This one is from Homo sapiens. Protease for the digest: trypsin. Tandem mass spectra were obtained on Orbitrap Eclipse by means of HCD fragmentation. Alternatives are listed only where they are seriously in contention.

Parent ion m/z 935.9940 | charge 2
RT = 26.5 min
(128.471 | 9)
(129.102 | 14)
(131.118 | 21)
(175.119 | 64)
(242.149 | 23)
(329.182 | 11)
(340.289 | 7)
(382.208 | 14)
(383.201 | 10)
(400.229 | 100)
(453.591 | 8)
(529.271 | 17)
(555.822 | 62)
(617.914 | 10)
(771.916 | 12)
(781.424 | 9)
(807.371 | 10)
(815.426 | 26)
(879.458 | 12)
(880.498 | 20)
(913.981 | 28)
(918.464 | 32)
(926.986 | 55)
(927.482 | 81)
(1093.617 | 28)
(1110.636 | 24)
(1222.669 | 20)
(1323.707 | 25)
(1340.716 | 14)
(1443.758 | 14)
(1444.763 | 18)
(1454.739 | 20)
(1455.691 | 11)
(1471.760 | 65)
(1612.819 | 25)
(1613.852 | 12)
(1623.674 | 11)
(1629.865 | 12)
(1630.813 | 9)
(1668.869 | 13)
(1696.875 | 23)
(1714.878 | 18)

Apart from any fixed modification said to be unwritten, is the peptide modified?
Modifications to report: none.

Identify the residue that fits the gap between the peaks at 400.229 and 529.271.
A residue mass of 129.043, that of glutamate (E), matches the observed gap of 129.042.

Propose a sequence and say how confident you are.
LQSAMTEGGVVLREPQR
Assignment confidence: 99%

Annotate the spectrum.
175.119 → y_1
242.149 → b_2
329.182 → b_3
382.208 → b_4-H2O
383.201 → y_3-NH3
400.229 → y_3
529.271 → y_4
555.822 → y_10²⁺
771.916 → y_14²⁺
781.424 → y_6-NH3
815.426 → y_15²⁺
879.458 → y_16²⁺
880.498 → y_7-NH3
926.986 → p-H2O²⁺
927.482 → p-NH3²⁺
1093.617 → y_10-NH3
1110.636 → y_10
1222.669 → y_11-NH3
1323.707 → y_12-NH3
1340.716 → y_12
1443.758 → a_14
1444.763 → a_14+i
1454.739 → b_14-NH3
1471.760 → b_14
1612.819 → y_15-NH3
1629.865 → y_15
1668.869 → a_16
1696.875 → b_16